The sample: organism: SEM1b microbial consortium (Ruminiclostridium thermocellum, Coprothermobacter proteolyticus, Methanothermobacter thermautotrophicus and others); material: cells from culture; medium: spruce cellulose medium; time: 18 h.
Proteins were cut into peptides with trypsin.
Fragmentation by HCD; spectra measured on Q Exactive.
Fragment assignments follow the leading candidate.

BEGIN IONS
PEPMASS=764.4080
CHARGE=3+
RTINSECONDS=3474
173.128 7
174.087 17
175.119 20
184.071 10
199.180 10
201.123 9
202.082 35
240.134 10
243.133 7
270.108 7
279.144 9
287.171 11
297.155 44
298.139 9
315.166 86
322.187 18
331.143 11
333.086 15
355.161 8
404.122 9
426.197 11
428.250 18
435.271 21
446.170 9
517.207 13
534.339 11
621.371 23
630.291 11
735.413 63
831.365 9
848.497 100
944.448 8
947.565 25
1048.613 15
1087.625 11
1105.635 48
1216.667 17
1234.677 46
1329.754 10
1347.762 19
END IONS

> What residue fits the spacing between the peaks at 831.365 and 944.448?
gap=113.083; residue=leucine or isoleucine (L/I); residue mass=113.084

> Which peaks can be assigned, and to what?
175.119 = y1, 322.187 = y2, 435.271 = y3, 534.339 = y4, 621.371 = y5, 735.413 = y6, 848.497 = y7, 947.565 = y8, 1048.613 = y9, 1105.635 = y10, 1234.677 = y11, 1347.762 = y12, 202.082 = b2, 315.166 = b3, 428.250 = b4, 831.365 = b8, 944.448 = b9, 1087.625 = y10-H2O, 1216.667 = y11-H2O, 1329.754 = y12-H2O, 184.071 = b2-H2O, 297.155 = b3-H2O, 298.139 = b3-NH3, 174.087 = a2, 287.171 = a3, 173.128 = int. SI-CO, 201.123 = int. SI, 243.133 = int. IE, 331.143 = int. GC[+57.0215]I, 333.086 = int. DGC[+57.0215], 404.122 = int. ADGC[+57.0215], 446.170 = int. DGC[+57.0215]I

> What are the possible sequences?
NSIIADGC[+57.0215]IIEGTVINSVLFR, 0.99

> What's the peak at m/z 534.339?
The ion y4 gives the peak at m/z 534.339; it corresponds to the last 4 residues (VLFR), charge 1+.

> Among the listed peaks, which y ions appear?
y1, y2, y3, y4, y5, y6, y7, y8, y9, y10, y11 and y12.

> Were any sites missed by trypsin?
No missed sites.